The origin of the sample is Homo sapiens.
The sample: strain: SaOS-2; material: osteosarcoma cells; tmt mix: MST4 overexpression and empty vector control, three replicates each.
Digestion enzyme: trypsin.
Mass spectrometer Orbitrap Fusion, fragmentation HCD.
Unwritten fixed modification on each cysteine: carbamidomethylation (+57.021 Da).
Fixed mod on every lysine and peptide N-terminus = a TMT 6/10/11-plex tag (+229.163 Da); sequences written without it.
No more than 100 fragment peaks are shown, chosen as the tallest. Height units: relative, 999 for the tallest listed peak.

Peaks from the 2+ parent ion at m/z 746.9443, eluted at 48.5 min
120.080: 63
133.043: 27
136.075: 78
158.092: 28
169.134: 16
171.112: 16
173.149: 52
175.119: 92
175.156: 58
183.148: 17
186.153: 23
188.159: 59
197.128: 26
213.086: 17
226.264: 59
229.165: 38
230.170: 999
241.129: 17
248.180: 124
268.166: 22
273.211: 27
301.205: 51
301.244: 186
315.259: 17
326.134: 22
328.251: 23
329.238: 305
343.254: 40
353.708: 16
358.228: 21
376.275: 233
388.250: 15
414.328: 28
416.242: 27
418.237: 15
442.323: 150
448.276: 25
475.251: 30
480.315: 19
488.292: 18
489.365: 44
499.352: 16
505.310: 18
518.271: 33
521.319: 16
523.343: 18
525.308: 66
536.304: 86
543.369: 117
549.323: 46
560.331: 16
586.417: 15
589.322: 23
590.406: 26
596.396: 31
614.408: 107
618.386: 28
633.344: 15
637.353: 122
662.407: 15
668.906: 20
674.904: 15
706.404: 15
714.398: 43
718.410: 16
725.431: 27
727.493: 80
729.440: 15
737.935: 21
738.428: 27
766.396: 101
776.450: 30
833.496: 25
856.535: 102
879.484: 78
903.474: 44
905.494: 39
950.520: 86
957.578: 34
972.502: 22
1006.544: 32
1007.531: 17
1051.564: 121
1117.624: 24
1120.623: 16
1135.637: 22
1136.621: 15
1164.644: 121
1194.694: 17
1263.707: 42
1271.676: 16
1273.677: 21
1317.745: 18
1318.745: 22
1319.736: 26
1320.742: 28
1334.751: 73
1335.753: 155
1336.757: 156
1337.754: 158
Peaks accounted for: [(133.043, "immonium C(cam)"), (230.170, "intact tag"), (301.244, "a1"), (329.238, "b1"), (376.275, "y1"), (414.328, "a2"), (442.323, "b2"), (536.304, "y2"), (543.369, "b3"), (596.396, "b4-H2O"), (614.408, "b4"), (637.353, "y3"), (727.493, "b5"), (737.935, "precursor-H2O++"), (738.428, "precursor-NH3++"), (766.396, "y4"), (856.535, "b6"), (879.484, "y5"), (950.520, "y6"), (957.578, "b7"), (1051.564, "y7"), (1117.624, "b8"), (1164.644, "y8")]
Assignment: VLTALETCK - 99%
PTMs: only the fixed ones | Elemental formula: C60[13C]8H119N13[15N]2O19S | Theoretical neutral mass: 1491.8736 Da | Mass error: +0.3 ppm | Intensity explained: 54% | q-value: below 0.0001 | Organism: Homo sapiens | Measured neutral mass: 1491.874 Da